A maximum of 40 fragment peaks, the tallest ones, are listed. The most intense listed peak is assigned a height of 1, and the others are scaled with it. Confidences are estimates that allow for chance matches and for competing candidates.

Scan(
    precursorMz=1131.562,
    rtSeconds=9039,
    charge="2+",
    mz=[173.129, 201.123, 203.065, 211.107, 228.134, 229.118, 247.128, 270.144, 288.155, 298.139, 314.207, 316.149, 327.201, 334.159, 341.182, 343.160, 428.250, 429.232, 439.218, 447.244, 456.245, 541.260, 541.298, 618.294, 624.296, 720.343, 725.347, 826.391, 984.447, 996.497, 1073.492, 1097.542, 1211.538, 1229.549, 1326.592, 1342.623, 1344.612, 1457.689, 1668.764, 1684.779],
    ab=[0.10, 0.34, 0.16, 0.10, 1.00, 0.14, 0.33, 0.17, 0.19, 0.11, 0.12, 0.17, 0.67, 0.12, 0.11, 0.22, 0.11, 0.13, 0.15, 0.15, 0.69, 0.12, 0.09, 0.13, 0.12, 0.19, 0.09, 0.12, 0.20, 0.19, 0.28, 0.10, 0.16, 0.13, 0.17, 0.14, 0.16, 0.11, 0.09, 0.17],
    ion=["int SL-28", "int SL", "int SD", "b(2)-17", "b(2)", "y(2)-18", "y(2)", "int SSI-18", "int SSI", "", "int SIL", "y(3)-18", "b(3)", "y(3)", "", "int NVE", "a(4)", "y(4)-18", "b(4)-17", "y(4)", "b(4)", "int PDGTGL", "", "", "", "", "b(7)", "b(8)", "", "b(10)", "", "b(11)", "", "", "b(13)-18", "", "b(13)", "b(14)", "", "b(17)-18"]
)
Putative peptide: INVEPDGTGLTC(cam)SLASSILSDL
Confidence: 99%
Mods: carbamidomethylation on C12 | Elemental formula: C95H160N24O37S | Monoisotopic mass: 2261.1097 Da | Cleavages seen: 12 of 21 | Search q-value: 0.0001 | Order taken from the database: I1-N2, P5-G7, G9-L10, C12-S13, A15-I18, D21-L22

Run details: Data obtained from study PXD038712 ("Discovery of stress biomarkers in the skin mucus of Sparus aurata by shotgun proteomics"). The material is from Sparus aurata. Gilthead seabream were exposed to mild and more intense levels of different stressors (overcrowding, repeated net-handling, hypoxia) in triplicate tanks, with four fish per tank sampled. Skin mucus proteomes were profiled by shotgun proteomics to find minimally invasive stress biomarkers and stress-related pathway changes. Sample details: material: skin mucus; treatment: hypoxia. The peptides result from digestion with trypsin. MS/MS acquired on Q Exactive.